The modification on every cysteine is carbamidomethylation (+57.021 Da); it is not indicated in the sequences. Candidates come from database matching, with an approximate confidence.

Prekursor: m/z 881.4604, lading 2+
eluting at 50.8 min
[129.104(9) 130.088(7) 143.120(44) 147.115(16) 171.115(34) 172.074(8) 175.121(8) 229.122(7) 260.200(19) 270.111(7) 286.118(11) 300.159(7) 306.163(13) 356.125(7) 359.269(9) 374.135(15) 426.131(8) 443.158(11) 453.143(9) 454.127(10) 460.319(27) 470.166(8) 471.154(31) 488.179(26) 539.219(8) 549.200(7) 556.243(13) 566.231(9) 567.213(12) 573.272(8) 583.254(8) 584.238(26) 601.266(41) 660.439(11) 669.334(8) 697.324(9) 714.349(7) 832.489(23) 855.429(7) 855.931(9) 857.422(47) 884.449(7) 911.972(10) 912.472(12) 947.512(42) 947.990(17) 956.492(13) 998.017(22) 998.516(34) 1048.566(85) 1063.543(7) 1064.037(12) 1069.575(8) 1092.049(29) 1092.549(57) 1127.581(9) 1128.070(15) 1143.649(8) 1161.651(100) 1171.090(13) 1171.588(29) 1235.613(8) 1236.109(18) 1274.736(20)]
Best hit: DSNGNILTDGDTVTVIK
ID confidence: 0.99
Mods: none
Chemical formula: C73H124N20O30
Monoisotopic mass: 1760.8792 Da
Error: +15.3 ppm
Protein match: Protein YjdM (RAK27_14965, A0AAW9K8Z7)
Position in protein: 47-63
Protein's organism: Carnobacterium maltaromaticum
Neutral mass: 1760.906 Da
Order not shown by the fragments: D1-G4, G10-D11, T12-V13
Fragment matches: 1161.65 -> y11; 1048.57 -> y10; 947.51 -> y9; 601.27 -> b6; 471.15 -> b5-NH3; 460.32 -> y4; 488.18 -> b5; 584.24 -> b6-NH3; 832.49 -> y8; 1274.74 -> y12; 260.20 -> y2; 147.12 -> y1; 374.14 -> b4; 286.12 -> int. NGN; 660.44 -> y6; 359.27 -> y3; 697.32 -> b7-NH3; 129.10 -> y1-H2O; 573.27 -> a6; 1143.65 -> y11-H2O; 470.17 -> b5-H2O; 583.25 -> b6-H2O; 172.07 -> int. NG; 356.13 -> b4-H2O; 714.35 -> b7; 130.09 -> y1-NH3

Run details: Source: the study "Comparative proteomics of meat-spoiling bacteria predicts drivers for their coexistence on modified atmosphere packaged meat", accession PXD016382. The sample: material: bacterial cells; medium: meat simulation medium; time: exponential growth phase. Digestion of the proteins employed trypsin. Setup: Q Exactive HF-X, HCD.